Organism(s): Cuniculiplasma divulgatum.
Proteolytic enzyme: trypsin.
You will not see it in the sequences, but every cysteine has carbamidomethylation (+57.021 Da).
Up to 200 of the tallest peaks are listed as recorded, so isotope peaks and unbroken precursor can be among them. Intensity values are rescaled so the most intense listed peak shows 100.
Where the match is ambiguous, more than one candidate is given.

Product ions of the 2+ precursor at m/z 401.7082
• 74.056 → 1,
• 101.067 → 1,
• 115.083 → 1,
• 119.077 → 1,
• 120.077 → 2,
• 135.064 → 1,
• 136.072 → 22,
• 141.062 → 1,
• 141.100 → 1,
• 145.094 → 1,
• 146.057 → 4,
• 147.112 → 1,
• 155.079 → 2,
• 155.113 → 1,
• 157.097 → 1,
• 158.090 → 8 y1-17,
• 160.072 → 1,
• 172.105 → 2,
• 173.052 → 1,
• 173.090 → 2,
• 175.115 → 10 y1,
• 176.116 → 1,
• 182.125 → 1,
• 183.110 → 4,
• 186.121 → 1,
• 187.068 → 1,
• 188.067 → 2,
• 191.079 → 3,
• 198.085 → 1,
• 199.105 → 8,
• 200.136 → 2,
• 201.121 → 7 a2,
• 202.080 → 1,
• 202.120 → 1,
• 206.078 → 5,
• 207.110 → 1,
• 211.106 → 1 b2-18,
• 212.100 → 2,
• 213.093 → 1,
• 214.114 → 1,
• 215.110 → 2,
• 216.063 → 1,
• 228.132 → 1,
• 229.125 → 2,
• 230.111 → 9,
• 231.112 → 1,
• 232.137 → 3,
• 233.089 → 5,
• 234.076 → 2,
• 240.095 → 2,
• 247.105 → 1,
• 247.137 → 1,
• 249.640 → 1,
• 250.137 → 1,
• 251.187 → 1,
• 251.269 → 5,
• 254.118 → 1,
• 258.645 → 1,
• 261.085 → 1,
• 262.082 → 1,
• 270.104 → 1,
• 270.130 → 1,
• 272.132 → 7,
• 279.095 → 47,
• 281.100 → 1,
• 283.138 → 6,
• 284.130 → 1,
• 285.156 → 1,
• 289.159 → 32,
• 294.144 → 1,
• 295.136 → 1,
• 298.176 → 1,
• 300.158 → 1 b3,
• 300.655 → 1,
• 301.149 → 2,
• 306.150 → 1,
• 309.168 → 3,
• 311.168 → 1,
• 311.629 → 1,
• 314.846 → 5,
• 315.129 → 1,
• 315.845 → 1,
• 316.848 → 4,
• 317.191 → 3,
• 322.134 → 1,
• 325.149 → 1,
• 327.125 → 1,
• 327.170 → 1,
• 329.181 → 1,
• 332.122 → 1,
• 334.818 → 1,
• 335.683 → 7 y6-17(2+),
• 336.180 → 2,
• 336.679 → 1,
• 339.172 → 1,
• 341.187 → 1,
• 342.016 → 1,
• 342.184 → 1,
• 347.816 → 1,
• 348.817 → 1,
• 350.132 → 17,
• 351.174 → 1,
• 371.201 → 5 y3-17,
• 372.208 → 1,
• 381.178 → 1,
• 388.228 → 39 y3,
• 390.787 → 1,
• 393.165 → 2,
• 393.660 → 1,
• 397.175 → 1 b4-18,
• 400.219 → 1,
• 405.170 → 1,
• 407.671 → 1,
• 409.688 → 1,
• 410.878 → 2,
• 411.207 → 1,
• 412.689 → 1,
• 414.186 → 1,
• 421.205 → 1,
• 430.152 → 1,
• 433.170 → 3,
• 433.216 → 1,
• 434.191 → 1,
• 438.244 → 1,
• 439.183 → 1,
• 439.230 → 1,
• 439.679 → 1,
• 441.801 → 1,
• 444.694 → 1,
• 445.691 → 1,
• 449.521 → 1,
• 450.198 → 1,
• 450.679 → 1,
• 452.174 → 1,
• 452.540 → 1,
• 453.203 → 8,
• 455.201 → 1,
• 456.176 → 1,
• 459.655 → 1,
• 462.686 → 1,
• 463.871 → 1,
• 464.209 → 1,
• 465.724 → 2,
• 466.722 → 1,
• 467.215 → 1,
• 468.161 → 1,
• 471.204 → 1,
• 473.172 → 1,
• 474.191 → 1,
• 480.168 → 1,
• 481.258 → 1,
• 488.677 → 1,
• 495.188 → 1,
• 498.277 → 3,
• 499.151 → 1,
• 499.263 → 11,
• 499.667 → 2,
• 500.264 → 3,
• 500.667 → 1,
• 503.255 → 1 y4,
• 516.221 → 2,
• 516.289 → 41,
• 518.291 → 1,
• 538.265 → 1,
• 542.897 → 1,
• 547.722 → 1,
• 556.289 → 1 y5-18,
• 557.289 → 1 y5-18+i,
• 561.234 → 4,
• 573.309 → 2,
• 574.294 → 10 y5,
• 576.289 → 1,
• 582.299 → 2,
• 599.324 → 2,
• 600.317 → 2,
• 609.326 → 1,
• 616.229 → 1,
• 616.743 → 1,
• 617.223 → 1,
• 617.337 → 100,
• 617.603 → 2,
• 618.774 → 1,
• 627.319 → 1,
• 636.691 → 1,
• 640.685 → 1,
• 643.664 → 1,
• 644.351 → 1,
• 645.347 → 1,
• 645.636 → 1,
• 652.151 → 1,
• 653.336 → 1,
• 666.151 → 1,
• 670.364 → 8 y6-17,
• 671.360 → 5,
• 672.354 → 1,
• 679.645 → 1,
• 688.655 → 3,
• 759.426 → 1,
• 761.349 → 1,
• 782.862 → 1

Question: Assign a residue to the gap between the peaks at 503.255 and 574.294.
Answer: The residue mass of alanine (A) is 71.037, which matches the gap of 71.039.

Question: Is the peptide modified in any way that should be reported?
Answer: The answer is no.

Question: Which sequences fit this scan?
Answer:
- DIADNVR [0.85]
- another sequence or form [0.15]

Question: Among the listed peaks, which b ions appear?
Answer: b3.